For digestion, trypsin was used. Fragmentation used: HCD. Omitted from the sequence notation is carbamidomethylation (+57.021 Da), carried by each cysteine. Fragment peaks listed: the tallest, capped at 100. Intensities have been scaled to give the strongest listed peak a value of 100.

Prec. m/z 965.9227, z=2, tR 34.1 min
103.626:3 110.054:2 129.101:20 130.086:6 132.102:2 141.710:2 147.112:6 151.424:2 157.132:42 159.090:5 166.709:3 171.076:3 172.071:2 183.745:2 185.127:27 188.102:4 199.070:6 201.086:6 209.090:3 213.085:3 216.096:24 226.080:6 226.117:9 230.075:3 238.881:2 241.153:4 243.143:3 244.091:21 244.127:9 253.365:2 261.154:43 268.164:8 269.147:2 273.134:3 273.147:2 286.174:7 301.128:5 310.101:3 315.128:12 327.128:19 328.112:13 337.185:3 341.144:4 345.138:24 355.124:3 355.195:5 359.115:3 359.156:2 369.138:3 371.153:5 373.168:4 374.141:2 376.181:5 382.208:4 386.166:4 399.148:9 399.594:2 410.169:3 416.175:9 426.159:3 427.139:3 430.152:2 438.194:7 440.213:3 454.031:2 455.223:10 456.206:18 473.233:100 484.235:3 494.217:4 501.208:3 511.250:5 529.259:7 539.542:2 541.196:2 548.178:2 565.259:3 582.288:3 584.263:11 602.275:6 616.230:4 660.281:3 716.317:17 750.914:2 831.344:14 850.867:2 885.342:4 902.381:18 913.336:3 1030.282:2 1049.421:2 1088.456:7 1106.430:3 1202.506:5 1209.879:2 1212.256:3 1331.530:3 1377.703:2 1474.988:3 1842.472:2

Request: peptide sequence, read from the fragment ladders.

From precursor m/z 965.9227 and charge 2+, the neutral mass comes to 1929.831 Da.

The y ions, taken from the C-terminus, build up from water plus a proton (19.018):
y1 147.112: +128.094 = K
y2 261.154: +114.042 = N
y3 376.181: +115.027 = perhaps D
y4 473.233: +97.052 = P
y5 602.275: +129.042 = E
y6 716.317: +114.042 = N
y7 831.344: +115.027 = D
y8 902.381: +71.037 = A
y9 1088.456: +186.075 = W
y10 1202.506: +114.050 = N
Subtract the last y ion from the whole peptide (MH+): 728.33 = an unread stretch

Beginning at a proton (1.007), read the b ions from the N-terminus:
b2 185.127: +184.120 = a mass that would fit A + L/I
b3 286.174: +101.047 = T
b5 529.259: +243.085 = a mass that would fit D + Q, or E + N, or G + W

The complement of y 1202.506 lies 200.08 from b 529.259: a mass that would fit A + E

Sequence with mass gaps: [184.120 Da]T[243.085 Da][200.08 Da]NWADNEP[115.027 Da]NK.

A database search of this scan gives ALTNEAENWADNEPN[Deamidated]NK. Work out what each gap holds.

184.120: AL, 184.121 by calculation
243.085: NE, 243.086 by calculation
200.08: AE, 200.080 by calculation
115.027: N[Deamidated], 115.027 by calculation
Calculated mass 1929.834 Da; observed 1929.831 Da.

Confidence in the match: 98%
Identified fragments:
129.101,y1-H2O+
130.086,y1-NH3+
147.112,y1+
157.132,a2+
159.090,imm(W)
185.127,b2+
188.102,int(TN-CO)
201.086,int(EA)
213.085,int(PN[Deamidated])
216.096,int(TN)
226.080,int(NE-H2O)
230.075,int(DN)
243.143,y2-H2O+
244.091,int(NE)
244.127,y2-NH3+
261.154,y2+
268.164,b3-H2O+
273.134,int(NW-CO)
286.174,b3+
301.128,int(NW)
315.128,int(NEA)
327.128,int(PN[Deamidated]N)
341.144,int(NEP)
345.138,int(TNE)
359.115,int(DNE)
359.156,y3-NH3+
376.181,y3+
382.208,b4-H2O+
416.175,int(TNEA)
430.152,int(ADNE)
455.223,y4-H2O+
456.206,y4-NH3+
473.233,y4+
501.208,int(AENW)
511.250,b5-H2O+
529.259,b5+
582.288,b6-H2O+
584.263,y5-H2O+
602.275,y5+
716.317,y6+
831.344,y7+
902.381,y8+
1088.456,y9+
1202.506,y10+